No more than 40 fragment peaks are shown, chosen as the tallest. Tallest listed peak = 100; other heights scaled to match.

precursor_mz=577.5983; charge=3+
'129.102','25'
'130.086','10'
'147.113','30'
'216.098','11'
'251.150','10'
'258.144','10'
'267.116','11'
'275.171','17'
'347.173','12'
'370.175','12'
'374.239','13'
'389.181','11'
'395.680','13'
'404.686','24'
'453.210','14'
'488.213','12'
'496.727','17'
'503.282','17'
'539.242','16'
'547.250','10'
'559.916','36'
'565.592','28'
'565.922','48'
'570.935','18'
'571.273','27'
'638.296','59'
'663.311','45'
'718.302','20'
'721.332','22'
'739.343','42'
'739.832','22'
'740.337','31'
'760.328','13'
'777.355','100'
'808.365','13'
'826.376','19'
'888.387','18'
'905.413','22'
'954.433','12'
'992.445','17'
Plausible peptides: {"KMSYGATSQNC(+57.02)EVQK": 0.99}
Cleavages seen: 10 of 14
Ions assigned: 129.102 is y1-H2O, 130.086 is y1-NH3, 147.113 is y1, 216.098 is internal-SQ, 258.144 is y2-NH3, 275.171 is y2, 347.173 is b3, 370.175 is b7 2+, 374.239 is y3, 389.181 is y6 2+, 404.686 is b8-H2O 2+, 453.210 is y7 2+, 488.213 is y8-NH3 2+, 496.727 is y8 2+, 503.282 is y4, 547.250 is y9 2+, 638.296 is b6, 663.311 is y5, 721.332 is b7-H2O, 739.343 is b7, 760.328 is y6-NH3, 777.355 is y6, 808.365 is b8-H2O, 826.376 is b8, 888.387 is y7-NH3, 905.413 is y7, 954.433 is b9, 992.445 is y8

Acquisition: Experimental condition: run type: standard. Fragmentation by HCD. These are synthetic peptides, not a digest.